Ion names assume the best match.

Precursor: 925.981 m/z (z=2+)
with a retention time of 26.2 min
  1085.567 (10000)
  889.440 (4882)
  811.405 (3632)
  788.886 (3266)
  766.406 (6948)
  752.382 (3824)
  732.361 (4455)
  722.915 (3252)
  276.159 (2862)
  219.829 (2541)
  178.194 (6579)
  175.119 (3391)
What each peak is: 276.159 is y2 +EK; 752.382 is y6; 889.440 is y7 +H; 1085.567 is y9 +PV; 766.406 is b6; 811.405 is y13-NH3²⁺
Proposed sequence: VLQC(+57.02)HKPVHAEYLEK - 0.90
Modified residues: carbamidomethylation on C4
Molecular formula: C83H131N23O23S
Calculated mass: 1849.9509 Da
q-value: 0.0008
Precursor neutral mass: 1849.947 Da
Residues the ladder does not order: V1-K6, P7-V8, A10-L13, E14-K15

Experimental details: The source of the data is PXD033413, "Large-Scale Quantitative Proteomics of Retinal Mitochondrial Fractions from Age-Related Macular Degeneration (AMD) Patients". The sample was taken from Homo sapiens. The sample: material: retinal pigment epithelium, organelle-enriched fraction; clinical group: early AMD (Minnesota Grading System stage 2). Enzymatic digestion was performed using trypsin. Instrument for these spectra: Orbitrap Fusion Lumos.